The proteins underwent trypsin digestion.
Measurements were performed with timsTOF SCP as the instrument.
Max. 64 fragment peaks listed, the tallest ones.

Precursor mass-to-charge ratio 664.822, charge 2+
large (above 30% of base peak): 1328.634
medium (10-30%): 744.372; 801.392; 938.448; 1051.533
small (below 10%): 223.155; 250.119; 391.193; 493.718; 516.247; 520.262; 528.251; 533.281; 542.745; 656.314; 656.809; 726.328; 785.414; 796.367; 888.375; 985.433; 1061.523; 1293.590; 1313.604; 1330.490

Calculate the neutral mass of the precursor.
The calculation (m/z − 1.00728) × 2 returns 1327.629 Da.

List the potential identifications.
{"NYLHGPNPFNR": "very strong"}

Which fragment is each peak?
1328.634 -> p | 801.392 -> y7 | 938.448 -> y8 | 744.372 -> y6 | 1051.533 -> y9 | 250.119 -> a2 | 528.251 -> b4 | 391.193 -> b3 | 656.314 -> p-NH3(2+) | 533.281 -> y4 | 516.247 -> y4-NH3 | 796.367 -> b7

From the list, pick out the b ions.
b3, b4 and b7.